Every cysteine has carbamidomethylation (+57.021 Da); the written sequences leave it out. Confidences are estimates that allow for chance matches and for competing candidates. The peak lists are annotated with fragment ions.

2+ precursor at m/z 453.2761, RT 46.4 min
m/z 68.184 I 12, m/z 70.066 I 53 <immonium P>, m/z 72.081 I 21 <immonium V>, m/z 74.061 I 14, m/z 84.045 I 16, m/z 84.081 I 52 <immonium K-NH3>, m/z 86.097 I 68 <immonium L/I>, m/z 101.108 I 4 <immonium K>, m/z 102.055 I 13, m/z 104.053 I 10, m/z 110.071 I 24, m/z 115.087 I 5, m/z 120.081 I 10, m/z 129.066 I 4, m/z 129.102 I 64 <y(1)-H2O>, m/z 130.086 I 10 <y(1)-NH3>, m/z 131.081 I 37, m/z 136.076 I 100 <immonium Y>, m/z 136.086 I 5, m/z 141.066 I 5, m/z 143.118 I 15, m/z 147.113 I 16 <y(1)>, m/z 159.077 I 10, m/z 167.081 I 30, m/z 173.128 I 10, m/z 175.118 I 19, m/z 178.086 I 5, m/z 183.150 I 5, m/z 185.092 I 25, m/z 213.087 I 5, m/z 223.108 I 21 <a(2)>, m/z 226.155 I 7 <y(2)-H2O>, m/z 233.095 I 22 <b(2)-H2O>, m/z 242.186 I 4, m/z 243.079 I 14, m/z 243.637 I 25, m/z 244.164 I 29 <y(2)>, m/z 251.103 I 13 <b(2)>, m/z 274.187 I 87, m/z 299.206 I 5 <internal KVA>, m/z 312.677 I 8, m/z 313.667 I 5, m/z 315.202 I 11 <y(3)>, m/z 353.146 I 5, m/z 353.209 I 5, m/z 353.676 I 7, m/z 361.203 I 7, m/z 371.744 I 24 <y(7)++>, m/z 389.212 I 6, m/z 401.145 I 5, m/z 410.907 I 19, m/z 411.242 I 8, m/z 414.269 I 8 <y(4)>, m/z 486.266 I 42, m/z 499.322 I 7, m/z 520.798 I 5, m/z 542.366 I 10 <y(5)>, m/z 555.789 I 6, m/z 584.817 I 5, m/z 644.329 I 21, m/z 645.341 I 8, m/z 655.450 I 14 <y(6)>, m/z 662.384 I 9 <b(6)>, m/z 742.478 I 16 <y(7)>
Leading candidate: YSLKVAPK
Confidence in the match: 99%
Mods: none
Elemental formula: C43H72N10O11
Theoretical neutral mass: 904.5382 Da
Precursor error: -0.6 ppm
Cleavages seen: 7 of 7
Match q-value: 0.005
Measured neutral mass: 904.538 Da

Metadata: Species in the dataset: Homo sapiens and Mus musculus. The proteins were cleaved with trypsin. Which instrument? Q Exactive.